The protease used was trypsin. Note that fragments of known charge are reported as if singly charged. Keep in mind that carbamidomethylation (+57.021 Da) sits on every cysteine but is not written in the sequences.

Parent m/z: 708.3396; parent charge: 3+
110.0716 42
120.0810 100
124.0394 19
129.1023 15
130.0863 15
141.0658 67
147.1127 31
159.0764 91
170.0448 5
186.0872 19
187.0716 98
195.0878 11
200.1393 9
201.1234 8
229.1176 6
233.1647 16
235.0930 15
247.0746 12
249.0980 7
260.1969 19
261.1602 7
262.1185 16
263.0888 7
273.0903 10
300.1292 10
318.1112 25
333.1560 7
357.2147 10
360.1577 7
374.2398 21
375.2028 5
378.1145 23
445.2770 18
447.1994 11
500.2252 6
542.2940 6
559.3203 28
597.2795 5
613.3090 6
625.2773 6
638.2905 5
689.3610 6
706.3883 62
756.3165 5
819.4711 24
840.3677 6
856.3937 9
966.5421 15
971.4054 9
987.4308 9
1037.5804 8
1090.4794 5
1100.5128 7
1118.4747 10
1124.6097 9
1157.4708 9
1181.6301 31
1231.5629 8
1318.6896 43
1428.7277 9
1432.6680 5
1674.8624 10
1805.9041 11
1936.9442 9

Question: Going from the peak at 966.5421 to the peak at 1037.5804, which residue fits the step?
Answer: The separation is 71.0383, consistent with alanine (A) at residue mass 71.0371.

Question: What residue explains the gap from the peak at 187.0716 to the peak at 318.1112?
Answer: The observed gap, 131.0396, agrees with the residue mass of methionine (M), 131.0405.

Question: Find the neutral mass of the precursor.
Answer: Take the m/z, subtract 1.00728, multiply what remains by 3, and you get 2121.997 Da.

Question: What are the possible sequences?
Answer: GEMMDLQHGSAFLFNANIK, very strong, 99%

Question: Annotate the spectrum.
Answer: 110.0716 H immonium, 120.0810 F immonium, 129.1023 y1-H2O, 130.0863 y1-NH3, 147.1127 y1, 159.0764 a2, 186.0872 internal-NA, 187.0716 b2, 195.0878 internal-HG, 201.1234 internal-DL-CO, 229.1176 internal-DL, 233.1647 internal-FL-CO, 235.0930 internal-MM-CO, 247.0746 internal-MD, 260.1969 y2, 261.1602 internal-FL, 262.1185 internal-FN, 263.0888 internal-MM, 300.1292 internal-NAN, 318.1112 b3, 333.1560 internal-FNA, 357.2147 y3-NH3, 360.1577 internal-MDL, 374.2398 y3, 375.2028 internal-LFN, 378.1145 internal-MMD, 445.2770 y4, 447.1994 internal-FNAN, 542.2940 y5-NH3, 559.3203 y5, 689.3610 y6-NH3, 706.3883 y6, 819.4711 y7, 966.5421 y8, 1037.5804 y9, 1124.6097 y10, 1157.4708 b11, 1181.6301 y11, 1318.6896 y12, 1428.7277 y13-H2O, 1674.8624 y15, 1805.9041 y16, 1936.9442 y17